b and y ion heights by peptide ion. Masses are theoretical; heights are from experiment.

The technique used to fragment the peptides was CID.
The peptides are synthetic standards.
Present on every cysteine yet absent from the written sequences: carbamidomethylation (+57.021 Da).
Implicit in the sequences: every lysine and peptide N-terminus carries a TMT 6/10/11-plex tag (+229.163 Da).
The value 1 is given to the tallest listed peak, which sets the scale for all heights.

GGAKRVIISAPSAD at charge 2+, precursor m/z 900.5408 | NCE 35
  {287.192, 0.010} b1
  {344.213, 0.010} b2
  {389.167, 0.180} y4
  {415.250, 0.020} b3
  {460.204, 0.040} y5
  {514.790, 0.110} y10++
  {547.236, 0.010} y6
  {570.885, 0.290} b7++
  {627.427, 0.360} b8++
  {660.320, 0.020} y7
  {670.943, 0.710} b9++
  {706.461, 1.000} b10++
  {728.938, 0.030} y12++
  {754.987, 0.140} b11++
  {757.449, 0.040} y13++
  {772.508, 0.050} b4
  {773.404, 0.020} y8
  {798.503, 0.650} b12++
  {834.022, 0.490} b13++
  {872.472, 0.020} y9
  {928.609, 0.040} b5
  {1027.678, 0.050} b6
  {1028.573, 0.070} y10
  {1140.762, 0.110} b7
  {1253.846, 0.150} b8
  {1340.878, 0.070} b9
  {1385.831, 0.030} y11
  {1411.915, 0.280} b10
  {1456.869, 0.020} y12
  {1513.890, 0.030} y13

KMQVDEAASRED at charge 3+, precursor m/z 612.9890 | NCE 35
  {294.218, 0.110} b1++
  {359.738, 0.130} b2++
  {419.188, 0.020} y3
  {423.767, 0.590} b3++
  {473.301, 0.220} b4++
  {506.221, 0.070} y4
  {530.815, 1.000} b5++
  {577.258, 0.110} y5
  {587.428, 0.070} b1
  {595.336, 0.250} b6++
  {630.855, 0.280} b7++
  {648.295, 0.260} y6
  {666.373, 0.260} b8++
  {709.889, 0.140} b9++
  {718.469, 0.120} b2
  {777.337, 0.560} y7
  {787.940, 0.020} b10++
  {846.527, 0.030} b3
  {892.364, 0.190} y8
  {945.596, 0.010} b4
  {991.433, 0.100} y9
  {1119.491, 0.020} y10
  {1250.532, 0.050} y11

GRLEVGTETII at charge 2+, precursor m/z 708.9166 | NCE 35
  {245.186, 0.010} y2
  {392.748, 0.020} b5++
  {421.258, 0.020} b6++
  {443.293, 0.010} b2
  {471.782, 0.050} b7++
  {536.303, 0.450} b8++
  {556.377, 0.030} b3
  {586.827, 1.000} b9++
  {643.369, 0.920} b10++
  {685.419, 0.070} b4
  {784.488, 0.040} b5
  {841.509, 0.020} b6
  {942.557, 0.020} b7
  {1071.600, 0.070} b8
  {1172.647, 0.110} b9
  {1285.731, 0.020} b10